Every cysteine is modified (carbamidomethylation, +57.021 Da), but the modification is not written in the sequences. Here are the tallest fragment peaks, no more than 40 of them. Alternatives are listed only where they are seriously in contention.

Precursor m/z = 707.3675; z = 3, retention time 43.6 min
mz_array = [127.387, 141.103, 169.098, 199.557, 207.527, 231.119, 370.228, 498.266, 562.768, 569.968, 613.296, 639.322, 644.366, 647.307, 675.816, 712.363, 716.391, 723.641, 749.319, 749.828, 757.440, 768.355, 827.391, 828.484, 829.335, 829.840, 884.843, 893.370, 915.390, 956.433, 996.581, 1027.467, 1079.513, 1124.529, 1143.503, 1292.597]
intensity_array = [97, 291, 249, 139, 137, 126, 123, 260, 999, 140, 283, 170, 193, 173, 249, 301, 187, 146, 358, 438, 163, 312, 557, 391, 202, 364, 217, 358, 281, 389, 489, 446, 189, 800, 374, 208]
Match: VKESSIIAPAPAEDVDT(fo)PPR, 0.85
Modified residues: formylation on T17
Formula: C92H150N24O33
Monoisotopic mass: 2119.0797 Da
Error: +0.5 ppm
Explained intensity: 57%
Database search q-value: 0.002
Protein: Histone-lysine N-methyltransferase EZH2 (EZH2, Q15910)
Neutral mass: 2119.081 Da
Labelled peaks: y10++ (562.768), y10 (1124.529), y7 (827.391), b10 (996.581), y9 (1027.467), b8 (828.484), y8 (956.433), y6 (712.363), int AP-CO (141.103), y5 (613.296), y4 (498.266), int AP (169.098), y12 (1292.597), b6 (644.366), b7 (757.440), b7-H2O++ (370.228)

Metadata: Species of origin: Homo sapiens. Experimental condition: strain: RPMI8226; material: myeloma cell line immunoprecipitate; genotype: transfected with HA-EZH2 plasmid; treatment: anti-HA immunoprecipitation (bait HA-EZH2); extract: anti-HA immunoprecipitate, SDS-PAGE gel band, trypsin digest. Proteolysis was carried out with trypsin. Spectra from LTQ Orbitrap, fragmentation method HCD.